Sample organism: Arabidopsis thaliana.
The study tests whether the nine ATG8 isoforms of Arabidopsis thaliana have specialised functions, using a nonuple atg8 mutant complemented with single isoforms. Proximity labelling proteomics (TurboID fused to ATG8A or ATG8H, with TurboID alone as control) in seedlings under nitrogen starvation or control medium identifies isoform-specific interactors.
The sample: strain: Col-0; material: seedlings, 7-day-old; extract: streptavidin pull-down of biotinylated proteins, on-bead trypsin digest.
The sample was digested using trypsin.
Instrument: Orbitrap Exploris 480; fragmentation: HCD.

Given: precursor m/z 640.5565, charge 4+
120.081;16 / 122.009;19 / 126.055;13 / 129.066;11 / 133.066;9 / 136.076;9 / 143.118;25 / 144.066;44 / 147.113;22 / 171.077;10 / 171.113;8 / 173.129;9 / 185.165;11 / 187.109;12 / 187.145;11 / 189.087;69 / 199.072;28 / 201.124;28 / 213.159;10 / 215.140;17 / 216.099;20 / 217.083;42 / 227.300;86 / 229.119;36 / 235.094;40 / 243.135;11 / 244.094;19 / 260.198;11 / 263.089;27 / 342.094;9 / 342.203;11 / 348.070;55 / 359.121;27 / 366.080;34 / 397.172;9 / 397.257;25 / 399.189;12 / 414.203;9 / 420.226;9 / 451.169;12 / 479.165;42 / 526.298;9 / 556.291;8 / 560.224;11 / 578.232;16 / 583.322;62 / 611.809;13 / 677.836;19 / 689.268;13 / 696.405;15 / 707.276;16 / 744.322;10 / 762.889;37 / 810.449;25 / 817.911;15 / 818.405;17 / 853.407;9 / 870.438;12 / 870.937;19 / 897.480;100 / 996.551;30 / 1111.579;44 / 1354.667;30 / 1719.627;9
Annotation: internal GL-CO (143.12), y1+ (147.11), internal GL (171.11), internal LS-CO (173.13), internal IV-CO (185.17), internal VS (187.11), a2+ (189.09), b2-H2O+ (199.07), internal LS (201.12), internal IV (213.16), internal EL-CO (215.14), internal SQ (216.10), b2+ (217.08), internal VE (229.12), internal C[Methylthio]I-CO (235.09), internal EL (243.14), internal DQ (244.09), y2+ (260.20), internal C[Methylthio]I (263.09), internal IVE (342.20), b3-H2O+ (348.07), internal DQD (359.12), b3+ (366.08), y3+ (397.26), internal QGLD (414.20), a4+ (451.17), b4+ (479.17), y4+ (526.30), y10++ (556.29), b5-H2O+ (560.22), b5+ (578.23), y5+ (583.32), y11-NH3++ (611.81), y12++ (677.84), b6-H2O+ (689.27), y6+ (696.41), b6+ (707.28), y14++ (762.89), y7+ (810.45), y15-H2O++ (817.91), y15-NH3++ (818.41), y16++ (870.44), y16++ isotope (870.94), y8+ (897.48), y9+ (996.55), y10+ (1111.58), y12+ (1354.67)
Putative IDs:
1. DTC[Methylthio]IVELSQGLDQDVSNLGEHIK - confident
Modifications: methylthio (MMTS) blocking on C3
Monoisotopic mass: 2558.1993 Da
Mass error: -0.9 ppm
Bonds covered: 18 of 22
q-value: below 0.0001
Neutral mass: 2558.197 Da
Residues the ladder does not order: D1-T2, S8-Q9, G10-L11, D12-Q13